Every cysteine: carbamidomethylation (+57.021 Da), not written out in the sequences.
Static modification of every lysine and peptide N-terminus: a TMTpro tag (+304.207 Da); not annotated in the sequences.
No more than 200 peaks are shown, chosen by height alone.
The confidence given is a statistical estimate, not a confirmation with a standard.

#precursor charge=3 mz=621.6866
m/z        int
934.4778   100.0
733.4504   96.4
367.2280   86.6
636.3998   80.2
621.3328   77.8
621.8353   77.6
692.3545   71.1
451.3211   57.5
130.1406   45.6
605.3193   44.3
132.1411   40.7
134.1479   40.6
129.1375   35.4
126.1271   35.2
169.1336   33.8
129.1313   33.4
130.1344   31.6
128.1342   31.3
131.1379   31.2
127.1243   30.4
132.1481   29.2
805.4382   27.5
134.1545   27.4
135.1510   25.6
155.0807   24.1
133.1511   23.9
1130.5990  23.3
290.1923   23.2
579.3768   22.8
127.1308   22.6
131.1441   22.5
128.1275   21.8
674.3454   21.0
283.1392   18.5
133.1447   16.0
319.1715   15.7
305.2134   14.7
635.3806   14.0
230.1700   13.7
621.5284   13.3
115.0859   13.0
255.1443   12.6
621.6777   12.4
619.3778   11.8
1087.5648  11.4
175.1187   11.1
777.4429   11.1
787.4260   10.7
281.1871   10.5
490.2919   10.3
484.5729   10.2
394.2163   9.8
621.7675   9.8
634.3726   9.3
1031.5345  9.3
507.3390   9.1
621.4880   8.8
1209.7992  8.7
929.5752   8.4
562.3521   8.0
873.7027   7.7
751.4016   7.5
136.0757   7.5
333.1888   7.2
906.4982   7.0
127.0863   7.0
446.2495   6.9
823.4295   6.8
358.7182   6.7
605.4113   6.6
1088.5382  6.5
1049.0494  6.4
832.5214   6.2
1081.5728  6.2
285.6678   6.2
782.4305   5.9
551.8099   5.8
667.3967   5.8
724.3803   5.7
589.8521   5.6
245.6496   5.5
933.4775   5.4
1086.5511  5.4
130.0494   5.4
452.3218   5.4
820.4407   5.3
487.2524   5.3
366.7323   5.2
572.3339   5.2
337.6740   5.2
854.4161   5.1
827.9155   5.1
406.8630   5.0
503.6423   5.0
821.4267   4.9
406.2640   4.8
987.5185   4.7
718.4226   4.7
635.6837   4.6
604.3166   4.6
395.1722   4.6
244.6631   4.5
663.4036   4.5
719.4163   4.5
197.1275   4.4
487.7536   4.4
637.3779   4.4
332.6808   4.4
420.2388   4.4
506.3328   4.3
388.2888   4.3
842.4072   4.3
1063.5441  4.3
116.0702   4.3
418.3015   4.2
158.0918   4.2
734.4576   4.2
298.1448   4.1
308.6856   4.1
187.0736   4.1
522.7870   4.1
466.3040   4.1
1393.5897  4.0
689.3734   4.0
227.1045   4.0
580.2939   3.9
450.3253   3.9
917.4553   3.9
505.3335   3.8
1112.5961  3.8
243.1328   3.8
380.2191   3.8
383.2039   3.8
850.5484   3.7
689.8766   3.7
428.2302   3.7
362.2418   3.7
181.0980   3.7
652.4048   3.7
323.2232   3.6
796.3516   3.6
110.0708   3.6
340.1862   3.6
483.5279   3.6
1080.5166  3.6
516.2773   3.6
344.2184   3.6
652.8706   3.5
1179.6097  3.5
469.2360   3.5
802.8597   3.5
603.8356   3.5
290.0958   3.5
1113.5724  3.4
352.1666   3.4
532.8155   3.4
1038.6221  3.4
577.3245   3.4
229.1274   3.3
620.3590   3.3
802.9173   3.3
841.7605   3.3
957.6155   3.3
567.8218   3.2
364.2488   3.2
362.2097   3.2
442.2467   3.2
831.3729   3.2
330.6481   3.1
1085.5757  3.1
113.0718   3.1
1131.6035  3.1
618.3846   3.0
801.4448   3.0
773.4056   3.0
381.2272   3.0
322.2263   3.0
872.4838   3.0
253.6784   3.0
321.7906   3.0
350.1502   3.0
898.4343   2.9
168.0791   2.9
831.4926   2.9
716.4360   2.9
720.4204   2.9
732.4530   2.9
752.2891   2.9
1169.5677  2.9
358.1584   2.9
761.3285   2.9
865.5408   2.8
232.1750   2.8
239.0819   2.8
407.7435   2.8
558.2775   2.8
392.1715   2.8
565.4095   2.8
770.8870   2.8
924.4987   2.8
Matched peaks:
451.3211	y1 +K
579.3768	y2 +Q
290.1923	y2(2+)
636.3998	y3 +G
733.4504	y4 +P
367.2280	y4(2+)
832.5214	y5 +V
929.5752	y6 +P
751.4016	y11(2+)
362.2418	b1 +G
490.2919	b2 +Q
605.3193	b3 +D
692.3545	b4 +S
805.4382	b5 +I
934.4778	b6 +E
1031.5345	b7 +P
1130.5990	b8 +V
562.3521	y2-NH3
618.3846	y3-H2O
619.3778	y3-NH3
716.4360	y4-NH3
358.7182	y4-NH3(2+)
674.3454	b4-H2O
787.4260	b5-H2O
917.4553	b6-NH3
1112.5961	b8-H2O
1113.5724	b8-NH3
577.3245	a3
777.4429	a5
127.0863	int(PG-CO)
155.0807	int(PG)
169.1336	int(PV-CO)
197.1275	int(PV)
227.1045	int(EP)
243.1328	int(IE)
283.1392	int(PGQ)
340.1862	int(IEP)
305.2134	cleaved tag
126.1271	reporter ion
127.1243	reporter ion
127.1308	reporter ion
128.1275	reporter ion
128.1342	reporter ion
129.1313	reporter ion
129.1375	reporter ion
130.1344	reporter ion
130.1406	reporter ion
131.1379	reporter ion
131.1441	reporter ion
132.1411	reporter ion
132.1481	reporter ion
133.1447	reporter ion
133.1511	reporter ion
134.1479	reporter ion
134.1545	reporter ion
135.1510	reporter ion
452.3218	y1 M+1
734.4576	y4 M+1
1131.6035	b8 M+1
What it could be:
1) GQDSIEPVPGQK, 99%
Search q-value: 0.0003
Source protein: Translation initiation factor eIF2B subunit gamma (EIF2B3, Q9NR50)
Location: 135-146
Organism: Homo sapiens
Residues the ladder does not order: none

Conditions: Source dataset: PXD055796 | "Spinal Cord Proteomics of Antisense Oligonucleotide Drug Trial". The analysed material came from Homo sapiens. Sample details: run type: fraction series; material: spinal cord tissue; extract: high-pH reversed-phase peptide fraction; fraction: 62. Proteolytic enzyme: trypsin. Recorded with HCD fragmentation (instrument: Orbitrap Astral).